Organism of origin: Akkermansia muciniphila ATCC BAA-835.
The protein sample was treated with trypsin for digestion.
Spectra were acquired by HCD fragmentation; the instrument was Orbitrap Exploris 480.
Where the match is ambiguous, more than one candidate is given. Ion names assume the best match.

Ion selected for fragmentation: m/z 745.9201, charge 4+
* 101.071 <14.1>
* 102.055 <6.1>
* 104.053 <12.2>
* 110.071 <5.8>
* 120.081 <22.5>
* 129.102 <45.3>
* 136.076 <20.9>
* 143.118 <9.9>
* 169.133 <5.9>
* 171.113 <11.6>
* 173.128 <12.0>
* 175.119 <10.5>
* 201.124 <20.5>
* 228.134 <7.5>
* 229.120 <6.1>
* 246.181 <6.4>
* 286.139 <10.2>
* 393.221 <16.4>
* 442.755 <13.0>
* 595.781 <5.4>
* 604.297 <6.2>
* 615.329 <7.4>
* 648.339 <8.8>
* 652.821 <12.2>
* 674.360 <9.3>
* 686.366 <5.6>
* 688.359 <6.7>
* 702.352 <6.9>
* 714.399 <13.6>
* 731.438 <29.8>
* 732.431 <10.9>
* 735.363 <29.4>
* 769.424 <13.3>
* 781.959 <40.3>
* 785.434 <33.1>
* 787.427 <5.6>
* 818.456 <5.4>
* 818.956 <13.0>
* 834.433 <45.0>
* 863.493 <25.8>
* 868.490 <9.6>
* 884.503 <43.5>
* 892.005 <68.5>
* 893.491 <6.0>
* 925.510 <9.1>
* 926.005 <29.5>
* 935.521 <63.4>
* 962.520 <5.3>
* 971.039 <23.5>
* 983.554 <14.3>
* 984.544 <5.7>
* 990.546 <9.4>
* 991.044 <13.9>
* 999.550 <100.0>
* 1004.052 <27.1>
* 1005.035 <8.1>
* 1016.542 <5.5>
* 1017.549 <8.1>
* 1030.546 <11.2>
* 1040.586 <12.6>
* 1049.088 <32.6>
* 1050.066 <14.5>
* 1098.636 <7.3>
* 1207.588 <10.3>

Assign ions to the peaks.
175.119,y1 +R
731.438,y12^2
781.959,y13^2 +T
863.493,y14^2 +Y
892.005,y15^2 +G
935.521,y16^2 +S
971.039,y17^2 +A
999.550,y18^2 +G
1049.088,y19^2 +V
615.329,b5
714.399,b6 +V
785.434,b7 +A
393.221,b7^2
884.503,b8 +V
442.755,b8^2
1040.586,b10 +VG
1030.546,b20^2
962.520,y17-NH3^2
990.546,y18-H2O^2
991.044,y18-NH3^2
143.118,VA-CO internal
171.113,VA internal
228.134,QV internal
101.071,imm(Q)
102.055,imm(E)
104.053,imm(M)
110.071,imm(H)
136.076,imm(Y)

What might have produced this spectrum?
MKQVQVAVVGASGYTGQELLRILLNHR (prob. 99%)

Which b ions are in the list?
b5, b6, b7, b8, b10 and b20.

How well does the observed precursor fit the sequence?
The error is +2.4 ppm relative to the theoretical m/z of 745.9183.

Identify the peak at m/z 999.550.
The peak at m/z 999.550 is y18^2: the last 18 residues (GASGYTGQELLRILLNHR), charge 2+.

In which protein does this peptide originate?
N-acetyl-gamma-glutamyl-phosphate reductase (argC, B2UKZ6), residues 1 to 27.